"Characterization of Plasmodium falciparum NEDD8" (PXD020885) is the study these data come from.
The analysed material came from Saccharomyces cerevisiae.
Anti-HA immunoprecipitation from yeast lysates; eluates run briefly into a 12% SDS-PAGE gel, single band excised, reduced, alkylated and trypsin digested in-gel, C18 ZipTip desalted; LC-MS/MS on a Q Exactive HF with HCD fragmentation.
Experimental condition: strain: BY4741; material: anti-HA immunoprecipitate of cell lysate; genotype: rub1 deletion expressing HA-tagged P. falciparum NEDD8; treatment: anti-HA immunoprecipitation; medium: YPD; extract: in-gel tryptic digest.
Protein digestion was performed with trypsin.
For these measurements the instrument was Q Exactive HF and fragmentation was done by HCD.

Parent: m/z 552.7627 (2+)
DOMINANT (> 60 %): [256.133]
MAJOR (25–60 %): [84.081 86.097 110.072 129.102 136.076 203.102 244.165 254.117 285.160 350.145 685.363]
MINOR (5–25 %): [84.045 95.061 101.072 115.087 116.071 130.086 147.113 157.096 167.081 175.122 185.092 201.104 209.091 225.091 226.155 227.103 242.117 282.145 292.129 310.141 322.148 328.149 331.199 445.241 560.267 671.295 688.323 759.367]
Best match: (ac)-TTTAQDNSPK (secure, 99%)
Modified residues: acetylation on the N-terminus
Elemental formula: C44H73N13O20
Precursor error: +1.2 ppm
Bonds covered: 7 of 9
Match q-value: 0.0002
Source protein: Trehalose-phosphatase (TPS2, P31688)
Location: 2-11
Order taken from the database: T1-T3
What each peak is: 84.045 -> imm. Q-NH3, 84.081 -> imm. K-NH3, 101.072 -> imm. Q, 116.071 -> a1, 129.102 -> y1-H2O, 130.086 -> y1-NH3, 147.113 -> y1, 226.155 -> y2-H2O, 227.103 -> b2-H2O, 244.165 -> y2, 328.149 -> b3-H2O, 331.199 -> y3, 445.241 -> y4, 560.267 -> y5, 671.295 -> y6-NH3, 688.323 -> y6, 759.367 -> y7